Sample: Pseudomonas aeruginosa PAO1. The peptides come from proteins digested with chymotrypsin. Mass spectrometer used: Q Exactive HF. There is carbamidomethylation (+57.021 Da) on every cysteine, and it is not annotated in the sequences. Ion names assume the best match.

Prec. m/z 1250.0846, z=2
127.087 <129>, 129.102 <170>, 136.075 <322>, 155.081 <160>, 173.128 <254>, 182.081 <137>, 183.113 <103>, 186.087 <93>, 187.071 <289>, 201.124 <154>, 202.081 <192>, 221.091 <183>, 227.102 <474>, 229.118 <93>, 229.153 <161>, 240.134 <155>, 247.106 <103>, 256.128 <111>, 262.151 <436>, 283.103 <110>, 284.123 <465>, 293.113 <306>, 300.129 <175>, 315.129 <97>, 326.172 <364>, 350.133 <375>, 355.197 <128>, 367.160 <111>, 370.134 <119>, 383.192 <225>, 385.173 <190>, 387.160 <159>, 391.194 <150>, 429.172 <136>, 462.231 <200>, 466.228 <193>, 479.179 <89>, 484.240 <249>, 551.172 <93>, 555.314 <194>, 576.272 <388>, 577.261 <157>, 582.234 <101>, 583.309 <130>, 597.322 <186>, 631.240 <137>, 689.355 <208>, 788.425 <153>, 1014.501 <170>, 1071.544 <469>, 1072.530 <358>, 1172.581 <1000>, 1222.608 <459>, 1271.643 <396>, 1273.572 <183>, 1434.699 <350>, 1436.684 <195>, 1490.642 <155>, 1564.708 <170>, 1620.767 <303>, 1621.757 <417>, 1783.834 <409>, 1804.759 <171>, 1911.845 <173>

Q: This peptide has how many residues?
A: It has 23 residues.

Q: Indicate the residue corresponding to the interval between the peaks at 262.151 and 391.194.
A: Observed difference: 129.043. Matching residue: glutamate (E). Residue mass: 129.043.

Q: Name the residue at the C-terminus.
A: Arginine (R)

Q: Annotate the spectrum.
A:
136.075,immonium Y
173.128,a2
183.113,b2-18
201.124,b2
256.128,internal-TGP
262.151,y2
284.123,internal-GPE
300.129,internal-NNA
315.129,internal-NAE
326.172,internal-PEV
350.133,internal-EYG
355.197,internal-VTGP
383.192,internal-GPEV
385.173,b4-17
387.160,internal-SNNA
391.194,y3
429.172,internal-NNAE
462.231,y4
479.179,internal-EYGE
576.272,y5
689.355,y6
788.425,y7
1071.544,y10
1172.581,y11
1271.643,y12
1434.699,y13
1564.708,b15-18
1620.767,y15
1621.757,y15 isotope
1783.834,y16

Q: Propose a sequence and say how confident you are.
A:
1) SISNNAEYGEYVTGPEVINAESR, probability 0.99